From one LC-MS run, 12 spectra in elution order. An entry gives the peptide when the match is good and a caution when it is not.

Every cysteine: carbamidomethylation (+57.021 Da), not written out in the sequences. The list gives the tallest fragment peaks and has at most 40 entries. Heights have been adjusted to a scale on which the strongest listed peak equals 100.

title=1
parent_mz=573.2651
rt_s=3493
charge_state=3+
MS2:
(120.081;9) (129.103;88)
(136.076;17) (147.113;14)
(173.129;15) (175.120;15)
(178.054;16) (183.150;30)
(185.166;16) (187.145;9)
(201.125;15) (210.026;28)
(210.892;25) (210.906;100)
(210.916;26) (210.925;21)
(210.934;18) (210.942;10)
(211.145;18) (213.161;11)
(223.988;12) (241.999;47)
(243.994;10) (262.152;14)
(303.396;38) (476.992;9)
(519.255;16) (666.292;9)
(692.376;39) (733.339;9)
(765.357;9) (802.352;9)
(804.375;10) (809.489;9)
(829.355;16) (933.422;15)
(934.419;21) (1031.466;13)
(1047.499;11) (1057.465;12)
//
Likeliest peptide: LSDSEKEVYM[+15.9949]QESR as its M+1 isotope
Confidence: confident, 99%
Labelled peaks:
m/z 136.076: imm Y
m/z 173.129: a2
m/z 175.120: y1
m/z 201.125: b2
m/z 262.152: y2
m/z 519.255: y4
m/z 666.292: y5
m/z 765.357: y6-CH4SO
m/z 802.352: y13++
m/z 829.355: y6
m/z 1057.465: y8

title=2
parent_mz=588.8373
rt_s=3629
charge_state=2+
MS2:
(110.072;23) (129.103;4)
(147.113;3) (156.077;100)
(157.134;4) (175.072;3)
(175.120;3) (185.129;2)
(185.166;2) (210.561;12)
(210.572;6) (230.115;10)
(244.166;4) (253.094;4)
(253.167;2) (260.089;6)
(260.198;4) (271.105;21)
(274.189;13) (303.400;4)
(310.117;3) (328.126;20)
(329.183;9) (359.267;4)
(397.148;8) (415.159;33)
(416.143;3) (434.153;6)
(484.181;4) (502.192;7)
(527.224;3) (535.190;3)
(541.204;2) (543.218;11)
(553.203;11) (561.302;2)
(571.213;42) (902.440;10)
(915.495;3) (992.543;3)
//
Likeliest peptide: not identified

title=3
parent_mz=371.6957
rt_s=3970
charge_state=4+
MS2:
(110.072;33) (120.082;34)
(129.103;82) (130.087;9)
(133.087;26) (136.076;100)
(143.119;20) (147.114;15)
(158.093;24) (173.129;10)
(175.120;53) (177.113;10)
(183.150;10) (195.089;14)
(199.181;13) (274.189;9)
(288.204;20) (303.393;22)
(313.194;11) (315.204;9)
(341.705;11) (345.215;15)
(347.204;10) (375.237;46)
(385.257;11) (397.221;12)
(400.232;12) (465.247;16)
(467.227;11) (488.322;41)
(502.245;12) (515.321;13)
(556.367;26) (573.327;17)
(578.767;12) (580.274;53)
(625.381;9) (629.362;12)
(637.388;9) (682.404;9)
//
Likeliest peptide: VKVDDDEGHITVR as its M+1 isotope
Confidence: confident, 99%
Labelled peaks:
m/z 110.072: imm H
m/z 158.093: y1-NH3
m/z 175.120: y1
m/z 274.189: y2
m/z 313.194: y5++
m/z 341.705: y6++
m/z 375.237: y3
m/z 397.221: y7-H2O++
m/z 488.322: y4
m/z 578.767: y10++
m/z 625.381: y5
m/z 682.404: y6

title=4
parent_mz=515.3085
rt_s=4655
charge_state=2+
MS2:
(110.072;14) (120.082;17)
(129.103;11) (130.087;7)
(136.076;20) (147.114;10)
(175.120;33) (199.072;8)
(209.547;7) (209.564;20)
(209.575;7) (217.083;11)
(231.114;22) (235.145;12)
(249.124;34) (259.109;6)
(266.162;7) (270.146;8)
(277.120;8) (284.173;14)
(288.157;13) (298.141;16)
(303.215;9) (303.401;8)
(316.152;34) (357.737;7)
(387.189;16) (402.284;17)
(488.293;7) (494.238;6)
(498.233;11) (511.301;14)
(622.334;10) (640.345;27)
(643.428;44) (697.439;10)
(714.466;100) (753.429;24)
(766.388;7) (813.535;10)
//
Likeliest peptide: [+27.9949]-STVAQIVKR
Confidence: probable, 85%
Labelled peaks:
m/z 175.120: y1
m/z 199.072: b2-H2O
m/z 217.083: b2
m/z 288.157: a3
m/z 298.141: b3-H2O
m/z 303.215: y2
m/z 316.152: b3
m/z 357.737: y6++
m/z 387.189: b4
m/z 402.284: y3
m/z 643.428: y5
m/z 697.439: y6-NH3
m/z 714.466: y6
m/z 813.535: y7

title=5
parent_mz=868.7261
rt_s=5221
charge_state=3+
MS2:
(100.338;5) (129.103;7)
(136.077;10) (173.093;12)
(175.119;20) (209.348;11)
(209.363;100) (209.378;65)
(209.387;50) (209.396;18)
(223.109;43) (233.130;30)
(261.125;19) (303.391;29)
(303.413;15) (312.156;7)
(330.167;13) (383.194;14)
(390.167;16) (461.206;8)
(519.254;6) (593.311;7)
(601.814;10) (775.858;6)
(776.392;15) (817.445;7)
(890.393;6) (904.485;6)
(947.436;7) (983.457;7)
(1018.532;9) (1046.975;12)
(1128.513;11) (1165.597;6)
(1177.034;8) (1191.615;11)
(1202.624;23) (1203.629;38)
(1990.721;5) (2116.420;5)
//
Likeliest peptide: SYPYEAIDDSCHFNKGTVGATDR as its M+1 isotope
Confidence: probable, 90%
Labelled peaks:
m/z 136.077: imm Y
m/z 175.119: y1
m/z 223.109: a2
m/z 390.167: internal-PYE
m/z 461.206: internal-PYEA
m/z 519.254: y5
m/z 776.392: y8
m/z 890.393: y16++
m/z 904.485: y9
m/z 1018.532: y10
m/z 1046.975: y19++
m/z 1128.513: y20++
m/z 1165.597: y11
m/z 1177.034: y21++

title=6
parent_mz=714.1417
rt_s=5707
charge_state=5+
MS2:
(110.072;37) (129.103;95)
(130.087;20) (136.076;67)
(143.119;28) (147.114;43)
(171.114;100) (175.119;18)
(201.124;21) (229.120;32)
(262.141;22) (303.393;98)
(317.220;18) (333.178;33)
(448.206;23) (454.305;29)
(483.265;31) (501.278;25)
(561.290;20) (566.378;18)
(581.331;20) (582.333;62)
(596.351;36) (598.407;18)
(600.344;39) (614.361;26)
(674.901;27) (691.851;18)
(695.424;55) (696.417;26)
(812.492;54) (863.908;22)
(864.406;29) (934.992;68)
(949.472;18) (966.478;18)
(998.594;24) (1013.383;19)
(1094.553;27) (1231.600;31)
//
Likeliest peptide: IGEYDKDKPAENKDDETCLIHQEYLLDADK as its M+1 isotope
Confidence: likely, 75%
Other contenders: IGEYDKDKPAEN[+0.9840]KDDETCLIHQEYLLDADK - unlikely, 15%
Labelled peaks for the first candidate:
m/z 110.072: imm H
m/z 129.103: y1-H2O
m/z 130.087: y1-NH3
m/z 136.076: imm Y
m/z 143.119: a2
m/z 147.114: y1
m/z 171.114: b2
m/z 262.141: y2
m/z 333.178: y3
m/z 448.206: y4
m/z 561.290: y5
m/z 949.472: b8
m/z 966.478: y8
m/z 1231.600: y10

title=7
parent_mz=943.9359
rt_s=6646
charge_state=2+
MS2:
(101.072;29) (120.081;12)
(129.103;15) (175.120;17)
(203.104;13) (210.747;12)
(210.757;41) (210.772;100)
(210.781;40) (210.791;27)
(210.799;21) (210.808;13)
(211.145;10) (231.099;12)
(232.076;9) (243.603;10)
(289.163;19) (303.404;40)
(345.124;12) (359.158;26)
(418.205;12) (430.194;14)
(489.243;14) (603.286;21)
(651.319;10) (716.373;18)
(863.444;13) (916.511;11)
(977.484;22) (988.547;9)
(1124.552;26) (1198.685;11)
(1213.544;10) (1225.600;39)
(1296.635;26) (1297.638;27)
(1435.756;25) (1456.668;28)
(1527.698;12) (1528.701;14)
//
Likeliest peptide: TEQACATFNFLNAENR as its M+1 isotope
Confidence: confident, 99%
Labelled peaks:
m/z 101.072: imm Q
m/z 120.081: imm F
m/z 175.120: y1
m/z 203.104: a2
m/z 231.099: b2
m/z 232.076: internal-AC
m/z 289.163: y2
m/z 359.158: b3
m/z 418.205: y3
m/z 430.194: b4
m/z 489.243: y4
m/z 603.286: y5
m/z 716.373: y6
m/z 863.444: y7
m/z 977.484: y8
m/z 1124.552: y9
m/z 1225.600: y10
m/z 1296.635: y11
m/z 1297.638: y11 isotope
m/z 1456.668: y12
m/z 1527.698: y13
m/z 1528.701: y13 isotope

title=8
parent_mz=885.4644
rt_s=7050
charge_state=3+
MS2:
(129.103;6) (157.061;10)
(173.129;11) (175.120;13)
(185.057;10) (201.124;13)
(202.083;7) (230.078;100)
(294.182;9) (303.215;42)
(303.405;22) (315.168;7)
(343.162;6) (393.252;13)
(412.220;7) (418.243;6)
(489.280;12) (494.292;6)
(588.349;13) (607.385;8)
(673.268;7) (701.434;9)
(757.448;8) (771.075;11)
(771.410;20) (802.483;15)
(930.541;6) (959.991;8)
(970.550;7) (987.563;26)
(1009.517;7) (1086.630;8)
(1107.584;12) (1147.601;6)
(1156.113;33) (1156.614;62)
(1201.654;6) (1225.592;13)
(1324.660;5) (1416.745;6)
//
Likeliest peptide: N[+0.9840]NLPPVVTLCQGGTDVGQTLVADKR as its M+1 isotope
Confidence: possible, 55%
Other contenders: NN[+0.9840]LPPVVTLCQGGTDVGQTLVADKR as its M+1 isotope - unlikely, 35%
Labelled peaks for the first candidate:
m/z 173.129: internal-VT-CO
m/z 175.120: y1
m/z 201.124: internal-VT
m/z 202.083: a2
m/z 230.078: b2
m/z 294.182: internal-PPV
m/z 303.215: y2
m/z 315.168: a3
m/z 343.162: b3
m/z 393.252: internal-PPVV
m/z 418.243: y3
m/z 489.280: y4
m/z 588.349: y5
m/z 607.385: internal-PPVVTL
m/z 701.434: y6
m/z 771.075: y22+++
m/z 771.410: y22+++ isotope
m/z 802.483: y7
m/z 930.541: y8
m/z 959.991: y18++
m/z 987.563: y9
m/z 1009.517: y19++
m/z 1086.630: y10
m/z 1107.584: y21++
m/z 1147.601: y22-NH3++
m/z 1156.113: y22++
m/z 1156.614: y22++ isotope
m/z 1201.654: y11
m/z 1416.745: y14

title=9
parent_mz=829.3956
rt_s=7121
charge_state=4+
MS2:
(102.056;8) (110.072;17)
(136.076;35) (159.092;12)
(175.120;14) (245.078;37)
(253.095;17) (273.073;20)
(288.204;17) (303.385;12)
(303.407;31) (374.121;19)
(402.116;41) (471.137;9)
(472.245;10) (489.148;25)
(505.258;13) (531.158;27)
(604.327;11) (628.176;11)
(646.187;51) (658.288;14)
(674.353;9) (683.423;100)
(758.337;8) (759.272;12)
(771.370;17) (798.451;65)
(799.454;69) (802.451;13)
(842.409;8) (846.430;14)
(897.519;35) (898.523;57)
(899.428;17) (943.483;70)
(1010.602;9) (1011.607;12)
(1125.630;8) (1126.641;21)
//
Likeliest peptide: HDYELLAGYGYGWVHDSHGNVPGNAVLCGR as its M+1 isotope
Confidence: probable, 85%
Labelled peaks:
m/z 102.056: imm E
m/z 110.072: imm H
m/z 136.076: imm Y
m/z 159.092: imm W
m/z 175.120: y1
m/z 253.095: b2
m/z 472.245: y9++
m/z 505.258: y4
m/z 604.327: y5
m/z 658.288: b5
m/z 771.370: b6
m/z 842.409: b7
m/z 846.430: y8
m/z 899.428: b8
m/z 943.483: y9

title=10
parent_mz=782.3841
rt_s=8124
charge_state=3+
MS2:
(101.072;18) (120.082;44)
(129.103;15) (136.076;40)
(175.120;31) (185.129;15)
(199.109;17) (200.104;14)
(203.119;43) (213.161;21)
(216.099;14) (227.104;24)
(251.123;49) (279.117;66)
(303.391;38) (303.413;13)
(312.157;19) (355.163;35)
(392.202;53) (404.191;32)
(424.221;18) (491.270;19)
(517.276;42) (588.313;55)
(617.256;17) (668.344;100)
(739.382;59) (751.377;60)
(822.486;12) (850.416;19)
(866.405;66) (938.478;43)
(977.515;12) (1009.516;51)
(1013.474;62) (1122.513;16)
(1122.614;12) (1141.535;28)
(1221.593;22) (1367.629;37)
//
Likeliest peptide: FMLVLASNTPEQFDYAINDR as its M+1 isotope
Confidence: confident, 98%
Labelled peaks:
m/z 101.072: imm Q
m/z 120.082: imm F
m/z 136.076: imm Y
m/z 175.120: y1
m/z 185.129: internal-LA
m/z 199.109: internal-TP
m/z 213.161: internal-LV
m/z 216.099: internal-NT
m/z 227.104: internal-PE
m/z 251.123: a2
m/z 279.117: b2
m/z 355.163: internal-PEQ
m/z 392.202: b3
m/z 404.191: y3
m/z 491.270: b4
m/z 517.276: y4
m/z 588.313: y5
m/z 617.256: internal-PEQFD
m/z 751.377: y6
m/z 866.405: y7
m/z 977.515: b9
m/z 1013.474: y8
m/z 1141.535: y9
m/z 1367.629: y11

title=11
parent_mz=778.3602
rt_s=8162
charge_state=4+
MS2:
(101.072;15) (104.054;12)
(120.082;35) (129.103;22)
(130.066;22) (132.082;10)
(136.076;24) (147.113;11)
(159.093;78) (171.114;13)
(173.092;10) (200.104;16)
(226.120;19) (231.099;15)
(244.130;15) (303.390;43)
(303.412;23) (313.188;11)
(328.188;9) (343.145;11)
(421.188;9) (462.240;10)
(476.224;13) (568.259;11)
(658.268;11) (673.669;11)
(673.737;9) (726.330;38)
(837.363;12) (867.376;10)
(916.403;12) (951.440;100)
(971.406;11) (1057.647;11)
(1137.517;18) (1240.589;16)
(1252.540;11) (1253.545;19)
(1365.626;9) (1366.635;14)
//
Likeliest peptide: QAIDDDANQTAQMTAAVLDWPQGTFCNK as its M+1 isotope
Confidence: probable, 90%
Labelled peaks:
m/z 101.072: a1
m/z 104.054: imm M
m/z 120.082: imm F
m/z 129.103: y1-H2O
m/z 147.113: y1
m/z 159.093: imm W
m/z 171.114: internal-AV
m/z 173.092: internal-TA
m/z 200.104: b2
m/z 226.120: internal-PQ
m/z 244.130: y2-NH3
m/z 313.188: b3
m/z 328.188: internal-VLD
m/z 421.188: y3
m/z 476.224: y8++
m/z 568.259: y4
m/z 658.268: b6
m/z 726.330: y6
m/z 837.363: y7-NH3
m/z 951.440: y8
m/z 971.406: b9
m/z 1137.517: y9
m/z 1252.540: y10
m/z 1253.545: b12-H2O
m/z 1365.626: y11
m/z 1366.635: y11 isotope

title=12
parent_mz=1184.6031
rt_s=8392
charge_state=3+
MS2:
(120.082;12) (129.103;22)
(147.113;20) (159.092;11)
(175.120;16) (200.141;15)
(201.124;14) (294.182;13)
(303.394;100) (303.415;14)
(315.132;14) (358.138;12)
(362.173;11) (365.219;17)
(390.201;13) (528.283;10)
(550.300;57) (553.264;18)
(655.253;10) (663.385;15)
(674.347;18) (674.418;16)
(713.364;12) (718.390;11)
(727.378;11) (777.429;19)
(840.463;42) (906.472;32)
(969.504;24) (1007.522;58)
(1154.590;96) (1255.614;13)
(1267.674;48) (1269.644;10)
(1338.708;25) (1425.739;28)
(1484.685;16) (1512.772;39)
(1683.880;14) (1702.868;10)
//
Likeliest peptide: AKNVDQAIEWNNEVEQGLSSAIFTENIGQAFK as its M+1 isotope
Confidence: likely, 80%
Other contenders: AKNVDQAIEWNN[+0.9840]EVEQGLSSAIFTENIGQAFK - unlikely, 5%
Labelled peaks for the first candidate:
m/z 120.082: imm F
m/z 129.103: y1-H2O
m/z 147.113: y1
m/z 159.092: imm W
m/z 200.141: b2
m/z 201.124: internal-LS
m/z 294.182: y2
m/z 315.132: internal-DQA
m/z 358.138: internal-NNE
m/z 365.219: y3
m/z 528.283: b5
m/z 550.300: y5
m/z 663.385: y6
m/z 727.378: b7
m/z 777.429: y7
m/z 840.463: b8
m/z 906.472: y8
m/z 969.504: b9
m/z 1007.522: y9
m/z 1154.590: y10
m/z 1267.674: y11
m/z 1338.708: y12
m/z 1425.739: y13
m/z 1512.772: y14

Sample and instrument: The sample was obtained from Drosophila melanogaster. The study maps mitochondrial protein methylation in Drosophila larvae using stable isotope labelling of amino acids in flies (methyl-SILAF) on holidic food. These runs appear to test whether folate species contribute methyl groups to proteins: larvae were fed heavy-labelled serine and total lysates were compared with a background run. Peptides were produced with trypsin as the protease. Peptides were fragmented with HCD.